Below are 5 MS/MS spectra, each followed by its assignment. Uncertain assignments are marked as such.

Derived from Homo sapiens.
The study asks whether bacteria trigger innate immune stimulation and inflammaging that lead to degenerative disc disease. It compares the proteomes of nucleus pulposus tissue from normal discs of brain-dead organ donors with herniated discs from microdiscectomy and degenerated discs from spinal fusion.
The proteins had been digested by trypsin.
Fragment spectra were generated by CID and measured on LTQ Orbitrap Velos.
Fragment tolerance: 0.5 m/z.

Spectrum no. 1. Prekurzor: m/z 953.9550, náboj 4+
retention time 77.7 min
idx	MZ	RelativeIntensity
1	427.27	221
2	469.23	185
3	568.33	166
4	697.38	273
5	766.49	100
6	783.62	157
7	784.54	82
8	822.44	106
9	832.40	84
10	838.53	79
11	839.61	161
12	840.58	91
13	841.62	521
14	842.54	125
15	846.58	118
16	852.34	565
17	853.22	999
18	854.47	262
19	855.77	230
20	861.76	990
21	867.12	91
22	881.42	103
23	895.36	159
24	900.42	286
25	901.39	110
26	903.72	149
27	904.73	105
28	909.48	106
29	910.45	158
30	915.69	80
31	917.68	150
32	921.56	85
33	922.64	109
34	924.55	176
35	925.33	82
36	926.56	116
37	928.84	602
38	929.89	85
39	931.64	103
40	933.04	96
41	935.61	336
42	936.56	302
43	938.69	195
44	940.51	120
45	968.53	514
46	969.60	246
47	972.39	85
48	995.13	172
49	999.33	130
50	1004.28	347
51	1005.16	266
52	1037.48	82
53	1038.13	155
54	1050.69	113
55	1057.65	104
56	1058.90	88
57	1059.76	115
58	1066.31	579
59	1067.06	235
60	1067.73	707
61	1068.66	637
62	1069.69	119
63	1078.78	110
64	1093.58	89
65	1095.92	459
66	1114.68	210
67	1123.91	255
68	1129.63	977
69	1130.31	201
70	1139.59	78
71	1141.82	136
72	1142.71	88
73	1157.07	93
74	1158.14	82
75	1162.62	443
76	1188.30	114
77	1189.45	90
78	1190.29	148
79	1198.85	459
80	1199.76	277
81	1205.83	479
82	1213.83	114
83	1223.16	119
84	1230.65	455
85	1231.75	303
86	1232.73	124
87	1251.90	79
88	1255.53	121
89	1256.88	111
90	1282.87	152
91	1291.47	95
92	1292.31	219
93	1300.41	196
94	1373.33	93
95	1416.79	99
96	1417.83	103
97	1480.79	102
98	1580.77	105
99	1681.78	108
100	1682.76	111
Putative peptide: TPEVTC[+57.0215]VVVDVSHEDPEVQFKWYVDGVEVHNAK via the M+1 peak - medium
Observed mass: 3811.791 Da (M+1 peak)
Assigned peaks: 427.27 b4 | 469.23 y4 | 568.33 y5 | 697.38 y6 | 846.58 y14^2+ | 853.22 y8 | 861.76 b22^3+ | 938.69 b17-H2O^2+ | 968.53 y9 | 969.60 y9 isotope | 1067.73 y10 | 1095.92 y28^3+ | 1129.63 y29^3+ | 1162.62 y30^3+ | 1198.85 b21^2+ | 1230.65 y11 | 1231.75 y11 isotope | 1373.33 b23^2+ | 1416.79 y12 | 1417.83 y12 isotope

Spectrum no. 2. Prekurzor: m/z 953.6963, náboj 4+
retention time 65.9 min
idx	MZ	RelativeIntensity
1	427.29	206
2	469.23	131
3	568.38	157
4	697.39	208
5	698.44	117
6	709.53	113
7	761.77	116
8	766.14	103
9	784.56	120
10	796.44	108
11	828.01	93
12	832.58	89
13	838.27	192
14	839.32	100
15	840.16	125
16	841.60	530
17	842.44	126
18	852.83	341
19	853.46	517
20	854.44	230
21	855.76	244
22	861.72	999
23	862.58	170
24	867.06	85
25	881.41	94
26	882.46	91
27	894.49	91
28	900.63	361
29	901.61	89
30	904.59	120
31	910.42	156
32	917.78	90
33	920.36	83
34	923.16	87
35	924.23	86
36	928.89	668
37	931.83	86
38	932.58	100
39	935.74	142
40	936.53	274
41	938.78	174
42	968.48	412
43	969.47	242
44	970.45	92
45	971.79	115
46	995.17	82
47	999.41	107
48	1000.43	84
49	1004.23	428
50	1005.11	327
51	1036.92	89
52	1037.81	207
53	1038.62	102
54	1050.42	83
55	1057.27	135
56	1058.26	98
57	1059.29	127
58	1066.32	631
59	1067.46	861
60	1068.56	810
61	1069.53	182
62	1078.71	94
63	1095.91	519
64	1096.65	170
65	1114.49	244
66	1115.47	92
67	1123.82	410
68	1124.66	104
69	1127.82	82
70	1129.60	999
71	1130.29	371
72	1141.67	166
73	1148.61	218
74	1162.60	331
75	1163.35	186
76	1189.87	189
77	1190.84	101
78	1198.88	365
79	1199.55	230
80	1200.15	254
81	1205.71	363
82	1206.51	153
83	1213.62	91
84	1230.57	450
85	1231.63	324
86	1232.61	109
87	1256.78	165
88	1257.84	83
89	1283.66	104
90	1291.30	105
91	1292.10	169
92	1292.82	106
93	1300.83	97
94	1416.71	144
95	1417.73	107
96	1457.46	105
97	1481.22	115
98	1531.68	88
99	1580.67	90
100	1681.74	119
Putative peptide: unknown
Observed mass: 3810.756 Da

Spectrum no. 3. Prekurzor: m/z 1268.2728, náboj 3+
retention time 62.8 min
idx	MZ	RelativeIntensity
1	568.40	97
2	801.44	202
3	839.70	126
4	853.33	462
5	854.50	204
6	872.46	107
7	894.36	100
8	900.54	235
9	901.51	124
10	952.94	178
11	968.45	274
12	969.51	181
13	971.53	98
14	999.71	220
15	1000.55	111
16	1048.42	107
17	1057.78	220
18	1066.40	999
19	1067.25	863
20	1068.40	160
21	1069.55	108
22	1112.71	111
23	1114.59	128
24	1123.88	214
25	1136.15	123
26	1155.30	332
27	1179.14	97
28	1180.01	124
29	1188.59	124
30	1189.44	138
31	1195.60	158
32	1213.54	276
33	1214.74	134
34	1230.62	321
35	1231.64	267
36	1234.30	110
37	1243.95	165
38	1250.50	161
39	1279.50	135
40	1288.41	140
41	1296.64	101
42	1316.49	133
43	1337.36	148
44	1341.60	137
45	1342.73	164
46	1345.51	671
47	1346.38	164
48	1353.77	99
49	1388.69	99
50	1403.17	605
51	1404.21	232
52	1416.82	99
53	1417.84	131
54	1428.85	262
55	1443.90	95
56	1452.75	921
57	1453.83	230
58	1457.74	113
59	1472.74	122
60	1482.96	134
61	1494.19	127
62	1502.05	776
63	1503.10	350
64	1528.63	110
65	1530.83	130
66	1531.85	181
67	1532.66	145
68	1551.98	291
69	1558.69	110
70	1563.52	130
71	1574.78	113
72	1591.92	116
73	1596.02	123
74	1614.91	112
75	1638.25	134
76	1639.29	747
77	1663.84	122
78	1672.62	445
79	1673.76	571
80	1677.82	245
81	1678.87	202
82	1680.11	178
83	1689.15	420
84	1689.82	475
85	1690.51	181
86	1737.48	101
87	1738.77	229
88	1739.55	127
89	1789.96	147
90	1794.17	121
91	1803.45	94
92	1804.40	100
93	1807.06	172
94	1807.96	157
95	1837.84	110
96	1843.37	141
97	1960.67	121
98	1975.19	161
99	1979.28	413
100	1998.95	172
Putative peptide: TPEVTC[+71.0371]VVVDVSQEDPEVQFNWYVDGVEVHNAK - medium
Observed mass: 3801.797 Da
Assigned peaks: 568.40 y5 | 801.44 b7 | 853.33 y8 | 854.50 y8 isotope | 900.54 b8 | 901.51 b8 isotope | 952.94 y16^2+ | 968.45 y9 | 969.51 y9 isotope | 999.71 b18^2+ or b9 | 1066.40 y18^2+ | 1114.59 b10 | 1123.88 y19^2+ | 1195.60 b11-H2O | 1213.54 b11 | 1230.62 y11 | 1231.64 y11 isotope | 1345.51 y23^2+ | 1416.82 y12 | 1428.85 b13 | 1502.05 y26^2+ | 1530.83 y13 | 1638.25 y28^2+ | 1672.62 b15 | 1673.76 b15 isotope | 1677.82 y14 | 1678.87 y14 isotope | 1689.15 y29^2+ | 1738.77 y30^2+

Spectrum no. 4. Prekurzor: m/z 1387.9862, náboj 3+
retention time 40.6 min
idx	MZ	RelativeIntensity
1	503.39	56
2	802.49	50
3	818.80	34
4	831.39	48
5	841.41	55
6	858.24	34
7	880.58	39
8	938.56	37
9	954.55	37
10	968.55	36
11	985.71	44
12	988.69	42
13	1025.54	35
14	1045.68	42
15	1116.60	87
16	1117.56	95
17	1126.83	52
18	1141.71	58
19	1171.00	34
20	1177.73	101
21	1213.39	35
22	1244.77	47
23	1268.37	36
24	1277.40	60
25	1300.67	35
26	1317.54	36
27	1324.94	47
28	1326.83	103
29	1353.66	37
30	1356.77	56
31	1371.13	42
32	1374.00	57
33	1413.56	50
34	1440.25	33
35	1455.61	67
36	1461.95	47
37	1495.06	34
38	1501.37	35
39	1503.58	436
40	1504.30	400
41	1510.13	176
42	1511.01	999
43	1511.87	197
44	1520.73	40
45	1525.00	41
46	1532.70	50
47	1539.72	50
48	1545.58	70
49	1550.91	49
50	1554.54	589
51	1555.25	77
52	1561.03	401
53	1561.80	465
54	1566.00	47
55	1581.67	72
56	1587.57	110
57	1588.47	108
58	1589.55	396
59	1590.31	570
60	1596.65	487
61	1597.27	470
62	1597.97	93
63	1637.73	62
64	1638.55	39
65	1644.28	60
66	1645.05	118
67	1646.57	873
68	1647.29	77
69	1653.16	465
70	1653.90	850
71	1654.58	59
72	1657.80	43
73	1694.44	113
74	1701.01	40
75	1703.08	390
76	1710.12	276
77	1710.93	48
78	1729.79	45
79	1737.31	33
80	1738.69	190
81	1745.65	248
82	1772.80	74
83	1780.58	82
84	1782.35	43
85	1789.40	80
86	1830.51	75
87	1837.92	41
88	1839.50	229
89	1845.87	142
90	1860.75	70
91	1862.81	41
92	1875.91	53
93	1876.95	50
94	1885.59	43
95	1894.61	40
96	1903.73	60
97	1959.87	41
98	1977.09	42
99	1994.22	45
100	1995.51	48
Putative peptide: AC[+57.0215]LQNSAIIATPEQLQAAYE[+14.0157]DGFHQC[+57.0215]DAGWLADQTVR - very low; alternatively AC[+57.0215]LQNSAIIATPE[+14.0157]QLQAAYEDGFHQC[+57.0215]DAGWLADQTVR - very low; alternatively AC[+57.0215]LQNSAIIATPEQLQAAYED[+14.0157]GFHQC[+57.0215]DAGWLADQTVR - very low
Observed mass: 4160.937 Da
Assigned peaks (top candidate): 503.39 y4 | 802.49 y7 | 841.41 b8-NH3 | 954.55 b9-NH3 | 1025.54 b10-NH3 | 1045.68 y9 | 1116.60 y10 | 1141.71 y19^2+ | 1461.95 y25^2+ | 1510.13 y26^2+ | 1561.03 y27^2+ | 1587.57 b29^2+ or y28-H2O^2+ | 1596.65 y28^2+ | 1653.16 y29^2+ | 1737.31 b31^2+ | 1738.69 b16 | 1772.80 b32^2+ | 1830.51 b33^2+ | 1845.87 y33^2+ | 1860.75 y16

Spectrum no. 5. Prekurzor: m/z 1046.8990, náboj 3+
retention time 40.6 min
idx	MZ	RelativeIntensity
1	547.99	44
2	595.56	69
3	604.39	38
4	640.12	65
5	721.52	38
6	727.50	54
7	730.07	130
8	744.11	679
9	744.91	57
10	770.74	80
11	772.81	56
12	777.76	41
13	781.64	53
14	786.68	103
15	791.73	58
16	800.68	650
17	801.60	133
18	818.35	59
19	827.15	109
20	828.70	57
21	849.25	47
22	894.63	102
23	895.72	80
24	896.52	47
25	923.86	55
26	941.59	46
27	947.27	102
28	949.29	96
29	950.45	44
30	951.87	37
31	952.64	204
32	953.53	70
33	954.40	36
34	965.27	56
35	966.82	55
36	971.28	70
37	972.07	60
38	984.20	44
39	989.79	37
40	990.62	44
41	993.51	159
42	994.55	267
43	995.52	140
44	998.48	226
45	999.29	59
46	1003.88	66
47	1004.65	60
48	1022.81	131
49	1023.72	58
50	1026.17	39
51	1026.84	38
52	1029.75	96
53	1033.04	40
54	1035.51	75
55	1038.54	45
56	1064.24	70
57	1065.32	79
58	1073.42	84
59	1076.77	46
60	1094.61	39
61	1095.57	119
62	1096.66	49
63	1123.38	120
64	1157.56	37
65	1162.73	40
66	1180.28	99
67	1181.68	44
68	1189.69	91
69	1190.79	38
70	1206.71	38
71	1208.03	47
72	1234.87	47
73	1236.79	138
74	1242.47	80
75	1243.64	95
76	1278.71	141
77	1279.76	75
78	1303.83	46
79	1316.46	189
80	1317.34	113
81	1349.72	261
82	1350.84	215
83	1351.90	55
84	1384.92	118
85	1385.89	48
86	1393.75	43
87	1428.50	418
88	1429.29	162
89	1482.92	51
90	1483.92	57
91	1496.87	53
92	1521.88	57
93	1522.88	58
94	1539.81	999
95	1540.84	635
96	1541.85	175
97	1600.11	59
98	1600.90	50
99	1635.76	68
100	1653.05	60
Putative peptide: no reliable match
Observed mass: 3137.675 Da